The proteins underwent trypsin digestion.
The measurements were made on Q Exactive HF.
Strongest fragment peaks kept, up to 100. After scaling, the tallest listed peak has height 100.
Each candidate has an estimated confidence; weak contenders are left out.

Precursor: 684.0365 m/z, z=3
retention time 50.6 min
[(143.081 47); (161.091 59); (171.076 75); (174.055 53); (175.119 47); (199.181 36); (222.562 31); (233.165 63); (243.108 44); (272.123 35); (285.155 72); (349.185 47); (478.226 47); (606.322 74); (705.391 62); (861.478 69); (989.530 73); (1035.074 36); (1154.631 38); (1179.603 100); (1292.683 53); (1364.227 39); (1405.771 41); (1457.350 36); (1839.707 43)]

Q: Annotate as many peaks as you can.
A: 175.12: y1, 349.19: y3, 478.23: y4, 606.32: y5, 705.39: y6, 861.48: y8, 989.53: y9, 1179.60: y10, 1292.68: y11, 1405.77: y12, 171.08: b2-H2O, 272.12: b3-H2O, 161.09: a2, 243.11: internal ANG, 285.16: internal NGL

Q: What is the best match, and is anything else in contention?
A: TSTANGLLLW(kyn)QGVVKESSR
Confidence: 0.90
Other candidates: none in contention

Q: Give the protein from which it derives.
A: Heparan sulfate proteoglycan 2 (Hspg2, F1LTJ5, Rattus norvegicus), residues 4254 to 4272; the same sequence is also encoded elsewhere (other genes: 1).

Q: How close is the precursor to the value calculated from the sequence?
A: The expected m/z is 684.0358, making the error +1.1 ppm.